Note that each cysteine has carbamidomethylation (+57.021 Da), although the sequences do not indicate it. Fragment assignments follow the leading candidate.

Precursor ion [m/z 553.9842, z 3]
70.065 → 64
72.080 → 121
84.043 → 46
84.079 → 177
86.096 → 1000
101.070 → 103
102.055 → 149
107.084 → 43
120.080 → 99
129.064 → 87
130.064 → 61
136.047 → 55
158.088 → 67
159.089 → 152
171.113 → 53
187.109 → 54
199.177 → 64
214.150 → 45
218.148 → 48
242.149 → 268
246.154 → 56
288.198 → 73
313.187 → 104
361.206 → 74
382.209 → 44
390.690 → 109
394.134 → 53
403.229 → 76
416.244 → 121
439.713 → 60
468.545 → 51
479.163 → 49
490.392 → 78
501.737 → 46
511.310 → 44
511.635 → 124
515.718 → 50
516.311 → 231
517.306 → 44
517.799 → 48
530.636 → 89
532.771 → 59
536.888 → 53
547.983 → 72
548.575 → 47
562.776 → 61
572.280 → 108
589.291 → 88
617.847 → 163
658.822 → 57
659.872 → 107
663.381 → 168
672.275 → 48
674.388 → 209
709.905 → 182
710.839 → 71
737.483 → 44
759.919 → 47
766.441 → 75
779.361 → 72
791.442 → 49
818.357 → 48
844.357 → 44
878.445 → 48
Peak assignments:
70.065 imm(P)
84.043 imm(E-H2O)
84.079 imm(K-NH3)
86.096 imm(L/I)
101.070 a2
102.055 imm(E)
129.064 b2
242.149 b3
313.187 b4
382.209 b8(2+)
416.244 y4
517.799 y10(2+)
547.983 p-H2O(3+)
617.847 y12(2+)
674.388 y13(2+)
709.905 y14(2+)
766.441 y15(2+)
Best candidate: AGLALAEHAPSILPATK
Match probability: 90%
Other candidates: none in contention
Bond coverage: 7 of 16
Apparently also in the isolation window: LGEHNIDVLEGNEQFINAAK [z=4] - b2 171.113, y2 218.148, y4 403.229, y5 516.311, y6 663.381, y7 791.442

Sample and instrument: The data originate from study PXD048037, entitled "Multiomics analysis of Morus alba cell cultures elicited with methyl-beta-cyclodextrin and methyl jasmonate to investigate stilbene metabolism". The sample under study is from Morus alba. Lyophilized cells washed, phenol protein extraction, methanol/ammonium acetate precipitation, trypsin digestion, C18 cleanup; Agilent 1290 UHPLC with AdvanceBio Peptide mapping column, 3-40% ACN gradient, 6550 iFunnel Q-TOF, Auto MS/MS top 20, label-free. Experimental condition: material: suspension culture cells; extract: total protein, phenol extraction, tryptic digest. Enzyme: trypsin. Tandem mass spectra were obtained on 6550 iFunnel Q-TOF LC/MS by means of CID fragmentation.